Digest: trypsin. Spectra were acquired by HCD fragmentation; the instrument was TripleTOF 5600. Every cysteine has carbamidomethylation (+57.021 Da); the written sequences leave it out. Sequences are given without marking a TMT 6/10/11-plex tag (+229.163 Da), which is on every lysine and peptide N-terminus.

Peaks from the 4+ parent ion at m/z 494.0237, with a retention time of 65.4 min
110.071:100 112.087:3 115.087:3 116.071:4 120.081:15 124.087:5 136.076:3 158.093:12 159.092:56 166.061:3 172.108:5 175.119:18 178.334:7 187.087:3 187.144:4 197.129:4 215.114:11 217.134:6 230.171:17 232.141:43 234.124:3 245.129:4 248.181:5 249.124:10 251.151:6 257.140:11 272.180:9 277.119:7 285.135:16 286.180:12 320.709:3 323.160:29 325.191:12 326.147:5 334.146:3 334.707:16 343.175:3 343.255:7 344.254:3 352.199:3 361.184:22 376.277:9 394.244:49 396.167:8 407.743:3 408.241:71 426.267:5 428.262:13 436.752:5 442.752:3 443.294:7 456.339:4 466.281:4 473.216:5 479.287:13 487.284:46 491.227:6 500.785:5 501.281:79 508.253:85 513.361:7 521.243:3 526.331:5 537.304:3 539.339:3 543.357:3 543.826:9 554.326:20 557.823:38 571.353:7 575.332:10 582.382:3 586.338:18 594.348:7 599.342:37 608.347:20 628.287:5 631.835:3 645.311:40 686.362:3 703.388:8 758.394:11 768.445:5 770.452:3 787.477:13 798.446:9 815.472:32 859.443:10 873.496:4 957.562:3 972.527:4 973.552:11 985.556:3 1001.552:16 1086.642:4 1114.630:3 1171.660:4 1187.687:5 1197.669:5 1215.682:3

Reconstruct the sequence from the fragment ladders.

The precursor, m/z 494.0237 with charge state 4+, has neutral mass 1972.066 Da.

y-ion series, C-terminus onward, starting at 19.018 (water plus a proton):
y1 175.119: +156.101 = R
y2 232.141: +57.022 = G
y3 361.184: +129.043 = E
y4 508.253: +147.069 = F
y5 645.311: +137.058 = H
y6 758.394: +113.083 = L/I
y7 859.443: +101.049 = T
y8 972.527: +113.084 = L/I
Going from the last y ion to the whole peptide (MH+): 1000.55 = unidentified residues

b ions, from the N-terminus, starting at a proton (1.007):
b2 443.294: +442.287 = a gap that could be G + R, or N + V, after taking off the terminal +229.16
b3 571.353: +128.059 = Q
b5 815.472: +244.119 = a gap that could be F + P, or L/I + M
b6 1001.552: +186.080 = W
b7 1114.630: +113.078 = L/I
b8 1215.682: +101.052 = T

Reading, N- to C-terminus: [442.287]Q[244.119]WLTLHFEGR (unresolved stretches are given as masses). L stands for leucine or isoleucine, which have the same mass.

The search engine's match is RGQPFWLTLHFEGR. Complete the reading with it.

(tmt)-RG accounts for the 442.287 gap (calc. 442.286).
PF accounts for the 244.119 gap (calc. 244.121).
Peptide mass: 1972.063 Da (calculated).

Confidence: 0.99
Fragment matches: y1 175.119, y2 232.141, y3 361.184, y4 508.253, y5 645.311, y5(2+) 323.160, y6 758.394, y7 859.443, y8 972.527, b2 443.294, b3 571.353, b3(2+) 286.180, b4(2+) 334.707, b5 815.472, b5(2+) 408.241, b6 1001.552, b6(2+) 501.281, b7 1114.630, b7(2+) 557.823, b8 1215.682, b8(2+) 608.347, y1-NH3 158.093, y2-NH3 215.114, y3-H2O 343.175, y4-NH3 491.227, y5-NH3 628.287, b2-NH3 426.267, b3-NH3 554.326, b5-NH3 798.446, b8-H2O 1197.669, b8-H2O(2+) 599.342, a3 543.357, a5 787.477, a7 1086.642, a8 1187.687, internal-PF-CO 217.134, internal-PF 245.129, internal-FE-CO 249.124, internal-LH 251.151, internal-HF-CO 257.140, internal-FE 277.119, internal-HF 285.135, internal-TLH 352.199, Imm-H 110.071, Imm-R-NH3 112.087, Imm-F 120.081, Imm-W 159.092, intact tag 230.171